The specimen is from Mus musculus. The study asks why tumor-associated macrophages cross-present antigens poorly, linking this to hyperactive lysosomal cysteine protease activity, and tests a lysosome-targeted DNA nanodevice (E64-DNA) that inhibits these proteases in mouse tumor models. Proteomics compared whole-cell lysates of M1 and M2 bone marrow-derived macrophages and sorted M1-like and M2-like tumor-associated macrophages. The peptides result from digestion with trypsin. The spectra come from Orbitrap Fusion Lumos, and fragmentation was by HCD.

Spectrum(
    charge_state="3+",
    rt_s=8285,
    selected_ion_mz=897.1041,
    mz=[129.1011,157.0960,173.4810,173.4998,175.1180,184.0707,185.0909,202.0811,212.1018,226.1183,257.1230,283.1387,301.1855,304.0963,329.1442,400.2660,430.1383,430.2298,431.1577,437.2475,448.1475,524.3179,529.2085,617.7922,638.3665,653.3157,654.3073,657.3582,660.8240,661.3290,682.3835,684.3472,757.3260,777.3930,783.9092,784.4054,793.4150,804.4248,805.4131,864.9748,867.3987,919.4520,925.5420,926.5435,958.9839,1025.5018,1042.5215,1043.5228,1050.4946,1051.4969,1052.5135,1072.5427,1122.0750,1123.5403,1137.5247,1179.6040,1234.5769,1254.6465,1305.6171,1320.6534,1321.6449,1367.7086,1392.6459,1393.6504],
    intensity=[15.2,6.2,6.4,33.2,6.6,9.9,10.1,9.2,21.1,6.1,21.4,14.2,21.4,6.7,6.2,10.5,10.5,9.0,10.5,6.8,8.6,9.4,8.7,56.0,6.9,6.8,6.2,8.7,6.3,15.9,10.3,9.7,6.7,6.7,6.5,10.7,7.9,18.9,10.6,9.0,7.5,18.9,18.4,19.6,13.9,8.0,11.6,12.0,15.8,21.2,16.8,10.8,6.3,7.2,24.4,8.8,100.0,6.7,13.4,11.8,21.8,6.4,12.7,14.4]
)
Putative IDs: {"GSGMDVNLKGPQISAPSMDFNLEGPK": "fairly confident, 90%"}
PTMs: none | Calculated mass: 2688.2887 Da | Precursor mass error: +0.6 ppm | Cleavages seen: 12 of 25 | Protein: AHNAK nucleoprotein (Ahnak, E9Q616) | Location: 5215-5240 | Protein's organism: Mus musculus
Fragment annotation: 301.1855 (y3), 430.2298 (y4), 657.3582 (y6), 804.4248 (y7), 919.4520 (y8), 1050.4946 (y9), 1137.5247 (y10), 1234.5769 (y11), 617.7922 (y11²⁺), 1305.6171 (y12), 653.3157 (y12²⁺), 1392.6459 (y13), 202.0811 (b3), 448.1475 (b5), 129.1011 (y1-H2O), 184.0707 (b3-H2O), 430.1383 (b5-H2O), 529.2085 (b6-H2O), 757.3260 (b8-NH3), 157.0960 (internal PS-CO), 185.0909 (internal PS), 226.1183 (internal PQ), 283.1387 (internal GPQ), 304.0963 (internal GMD), 329.1442 (internal DVN), 431.1577 (internal PSMD), 1393.6504 (y13 isotope)